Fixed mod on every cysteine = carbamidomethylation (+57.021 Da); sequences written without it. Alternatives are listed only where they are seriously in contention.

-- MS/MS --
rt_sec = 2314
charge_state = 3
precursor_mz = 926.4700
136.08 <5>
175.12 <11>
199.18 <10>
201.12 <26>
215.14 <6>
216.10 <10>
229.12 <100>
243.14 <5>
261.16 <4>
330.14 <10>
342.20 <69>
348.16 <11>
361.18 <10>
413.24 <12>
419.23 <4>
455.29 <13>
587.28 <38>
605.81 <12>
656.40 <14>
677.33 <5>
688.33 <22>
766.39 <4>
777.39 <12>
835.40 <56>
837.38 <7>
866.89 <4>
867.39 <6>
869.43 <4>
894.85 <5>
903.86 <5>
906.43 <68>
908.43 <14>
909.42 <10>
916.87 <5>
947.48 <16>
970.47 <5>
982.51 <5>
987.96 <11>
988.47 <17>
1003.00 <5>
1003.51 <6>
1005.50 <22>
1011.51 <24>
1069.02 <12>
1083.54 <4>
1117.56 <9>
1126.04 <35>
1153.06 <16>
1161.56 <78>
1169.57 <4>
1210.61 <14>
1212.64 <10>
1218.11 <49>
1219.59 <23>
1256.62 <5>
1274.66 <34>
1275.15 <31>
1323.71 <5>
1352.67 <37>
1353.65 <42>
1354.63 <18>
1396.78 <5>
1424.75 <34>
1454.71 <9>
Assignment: VEIIANDQGNRITPSYVAFTPEGER with an M+1 precursor [highly likely]
Mods: none | Monoisotopic mass: 2775.3828 Da | Backbone bonds with an ion: 17 of 24 | Source protein: Endoplasmic reticulum chaperone BiP (HSPA5, P11021) | Residues: 50-74 | Species: Homo sapiens | Precursor neutral mass: 2776.388 Da (M+1 peak) | Residues whose order the peaks leave open: V1-E2, G9-R11, P14-Y16, P21-E22, G23-E24
Peak assignments:
m/z 175.12: y1
m/z 361.18: y3
m/z 587.28: y5
m/z 688.33: y6
m/z 835.40: y7
m/z 906.43: y8
m/z 1005.50: y9
m/z 947.48: y17(2+)
m/z 1011.51: y18(2+)
m/z 1069.02: y19(2+)
m/z 1126.04: y20(2+)
m/z 1161.56: y21(2+)
m/z 1218.11: y22(2+)
m/z 229.12: b2
m/z 342.20: b3
m/z 455.29: b4
m/z 1210.61: b11
m/z 605.81: b11(2+)
m/z 1323.71: b12
m/z 1424.75: b13
m/z 988.47: y9-17
m/z 1003.00: y18-17(2+)
m/z 1153.06: y21-17(2+)
m/z 201.12: a2
m/z 215.14: internal-IT
m/z 243.14: internal-EI
m/z 330.14: internal-PSY-18
m/z 348.16: internal-PSY
m/z 419.23: internal-VAFT
m/z 136.08: imm. Y

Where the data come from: The sample is from Homo sapiens. Cleavage enzyme: trypsin. The fragmentation method was HCD.